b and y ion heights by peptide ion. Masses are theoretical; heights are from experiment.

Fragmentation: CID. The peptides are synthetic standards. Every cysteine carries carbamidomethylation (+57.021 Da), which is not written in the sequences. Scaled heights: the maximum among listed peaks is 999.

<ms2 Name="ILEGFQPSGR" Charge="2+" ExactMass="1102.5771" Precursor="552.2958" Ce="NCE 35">
<mz_values>175.119 227.175 232.140 272.646 319.172 346.180 356.218 374.690 413.239 416.225 439.212 495.754 544.284 560.308 688.366 691.352 748.374 785.419 872.451 877.416 929.473 990.500</mz_values>
<intensity_values>3 252 20 5 20 7 103 3 47 999 277 152 288 45 422 149 522 12 16 881 8 32</intensity_values>
<assignment>"y1" "b2" "y2" "y5²⁺" "y3" "y6²⁺" "b3" "y7²⁺" "b4" "y4" "y8²⁺" "y9²⁺" "y5" "b5" "b6" "y6" "y7" "b7" "b8" "y8" "b9" "y9"</assignment>
</ms2>

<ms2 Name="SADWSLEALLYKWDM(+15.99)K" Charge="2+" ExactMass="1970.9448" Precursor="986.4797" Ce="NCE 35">
<mz_values>294.148 409.175 460.183 547.215 592.313 595.254 656.834 660.299 689.356 713.376 723.349 756.892 782.396 789.341 839.909 849.932 860.378 886.413 907.445 913.427 973.463 999.497 1086.547 1112.581 1183.618 1249.610 1312.661 1377.705 1425.745 1512.777 1563.784 1678.811 1813.883 1825.847</mz_values>
<intensity_values>141 71 23 34 23 365 30 78 76 56 314 184 99 160 93 696 302 930 265 113 328 444 211 454 574 203 397 40 149 136 209 999 3 55</intensity_values>
<assignment>"y2" "y3" "b4" "b5" "y9²⁺" "y4" "y10²⁺" "b6" "b12²⁺" "y11²⁺" "y5" "y12²⁺" "b13²⁺" "b7" "b14²⁺" "y13²⁺" "b8" "y6" "y14²⁺" "b15²⁺" "b9" "y7" "b10" "y8" "y9" "b11" "y10" "b12" "y11" "y12" "b13" "b14" "y14" "b15"</assignment>
</ms2>

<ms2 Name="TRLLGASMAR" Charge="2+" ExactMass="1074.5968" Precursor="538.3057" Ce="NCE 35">
<mz_values>175.119 246.156 258.156 268.136 271.176 350.211 353.189 371.240 377.197 409.731 415.731 451.250 464.229 484.324 487.782 535.266 541.346 592.287 612.383 699.415 705.371 818.455 830.455 901.492</mz_values>
<intensity_values>214 60 249 20 12 105 39 77 129 219 615 161 266 303 225 26 32 768 105 314 762 999 584 546</intensity_values>
<assignment>"y1" "y2" "b2" "y5²⁺" "b5²⁺" "b7²⁺" "y7²⁺" "b3" "y3" "y8²⁺" "b8²⁺" "b9²⁺" "y4" "b4" "y9²⁺" "y5" "b5" "y6" "b6" "b7" "y7" "y8" "b8" "b9"</assignment>
</ms2>

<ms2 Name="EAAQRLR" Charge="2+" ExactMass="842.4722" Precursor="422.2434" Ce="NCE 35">
<mz_values>175.119 201.087 272.124 286.685 288.203 322.204 335.188 357.722 400.183 444.304 556.284 572.363 643.400 669.368 714.437</mz_values>
<intensity_values>266 29 36 158 302 115 12 999 156 25 113 23 25 159 18</intensity_values>
<assignment>"y1" "b2" "b3" "y4²⁺" "y2" "y5²⁺" "b6²⁺" "y6²⁺" "b4" "y3" "b5" "y4" "y5" "b6" "y6"</assignment>
</ms2>

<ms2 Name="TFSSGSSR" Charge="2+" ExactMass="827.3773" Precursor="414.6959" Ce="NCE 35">
<mz_values>175.119 247.122 249.123 262.151 290.638 336.155 364.172 406.204 480.209 493.237 567.241 580.269 654.273 727.337</mz_values>
<intensity_values>195 14 145 10 17 516 96 999 62 85 13 388 63 32</intensity_values>
<assignment>"y1" "y5²⁺" "b2" "y2" "y6²⁺" "b3" "y7²⁺" "y4" "b5" "y5" "b6" "y6" "b7" "y7"</assignment>
</ms2>

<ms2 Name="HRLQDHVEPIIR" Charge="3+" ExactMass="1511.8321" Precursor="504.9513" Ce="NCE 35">
<mz_values>175.119 201.147 204.129 249.674 268.159 288.203 294.167 314.195 325.672 363.729 394.202 401.287 407.251 432.259 443.736 489.772 498.340 508.257 535.310 556.783 610.343 613.325 627.382 650.337 669.867 688.394 726.451 787.396 863.510 886.464 978.537 1015.507 1219.679</mz_values>
<intensity_values>67 29 3 61 27 22 50 15 228 24 827 66 39 404 471 216 999 18 85 28 89 131 707 438 112 34 327 148 87 13 4 13 1</intensity_values>
<assignment>"y1" "y3²⁺" "b3²⁺" "y4²⁺" "b4²⁺" "y2" "b2" "y5²⁺" "b5²⁺" "y6²⁺" "b6²⁺" "y3" "b3" "y7²⁺" "b7²⁺" "y8²⁺" "y4" "b8²⁺" "b4" "b9²⁺" "y10²⁺" "b10²⁺" "y5" "b5" "b11²⁺" "y11²⁺" "y6" "b6" "y7" "b7" "y8" "b8" "y10"</assignment>
</ms2>